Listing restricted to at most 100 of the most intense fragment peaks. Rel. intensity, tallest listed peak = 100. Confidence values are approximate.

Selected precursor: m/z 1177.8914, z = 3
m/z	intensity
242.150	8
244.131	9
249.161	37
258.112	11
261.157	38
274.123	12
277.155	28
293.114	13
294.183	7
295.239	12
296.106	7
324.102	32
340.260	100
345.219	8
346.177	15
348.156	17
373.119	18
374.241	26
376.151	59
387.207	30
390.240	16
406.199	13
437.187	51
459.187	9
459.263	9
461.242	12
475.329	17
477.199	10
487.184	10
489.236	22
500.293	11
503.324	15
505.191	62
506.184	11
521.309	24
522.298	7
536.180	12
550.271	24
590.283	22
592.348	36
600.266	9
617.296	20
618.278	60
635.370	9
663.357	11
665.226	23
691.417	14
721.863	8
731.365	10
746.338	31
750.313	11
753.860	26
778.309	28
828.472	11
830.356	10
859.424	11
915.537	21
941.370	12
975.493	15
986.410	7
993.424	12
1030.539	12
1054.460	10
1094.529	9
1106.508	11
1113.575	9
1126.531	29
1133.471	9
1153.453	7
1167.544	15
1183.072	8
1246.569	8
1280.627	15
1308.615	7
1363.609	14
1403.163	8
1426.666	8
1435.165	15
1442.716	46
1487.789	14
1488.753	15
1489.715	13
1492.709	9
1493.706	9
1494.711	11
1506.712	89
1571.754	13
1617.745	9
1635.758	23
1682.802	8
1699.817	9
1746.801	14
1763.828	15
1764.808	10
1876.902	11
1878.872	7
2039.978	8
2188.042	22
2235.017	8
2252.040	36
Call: LLLYC(cam)PDYELPDYLQEPTMM(ox)DSHVAFLNK
Reliability: tentative, 60%
Competing matches: LLLYC(cam)PDYELPDYLQEPTM(ox)MDSHVAFLNK [speculative, 35%]
Same sequence; the site is what is uncertain.
Ion assignments (first sequence): 244.131 [y2-NH3+], 261.157 [y2+], 340.260 [b3+], 373.119 [int. C(cam)PD], 374.241 [y3+], 376.151 [int. PDY], 390.240 [int. LLY], 406.199 [int. YEL], 437.187 [int. LYC(cam)], 475.329 [a4+], 489.236 [int. LPDY], 503.324 [b4+], 521.309 [y4+], 536.180 [int. YC(cam)PD], 550.271 [int. LLYC(cam)], 592.348 [y5+], 617.296 [int. PDYLQ], 618.278 [int. PDYEL], 663.357 [b5+], 691.417 [y6+], 721.863 [y13-CH4SO++], 746.338 [int. PDYLQE], 753.860 [y13++], 828.472 [y7+], 1030.539 [y9+], 1094.529 [y19-CH4SO++], 1113.575 [y10-CH4SO+], 1126.531 [y19++], 1167.544 [b9+], 1183.072 [y20++], 1280.627 [b10+], 1308.615 [y11+], 1403.163 [y24-CH4SO++], 1435.165 [y24++], 1442.716 [y13-CH4SO+], 1492.709 [b12+], 1493.706 [b12+ iso1], 1494.711 [b12+ iso2], 1506.712 [y13+], 1571.754 [y14-CH4SO+], 1617.745 [y14-H2O+], 1635.758 [y14+], 1699.817 [y15-CH4SO+], 1746.801 [y15-NH3+], 1763.828 [y15+], 1876.902 [y16+], 2039.978 [y17+], 2188.042 [y19-CH4SO+], 2235.017 [y19-NH3+], 2252.040 [y19+]

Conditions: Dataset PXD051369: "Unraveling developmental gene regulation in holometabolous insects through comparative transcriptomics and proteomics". The sample derives from Bombyx mori. Sample details: material: whole animal; time: pupa, day 3 post-pupation; stage: pupa. The protein sample was treated with trypsin for digestion. The instrument in this experiment was Orbitrap Exploris 480; ions were fragmented by HCD.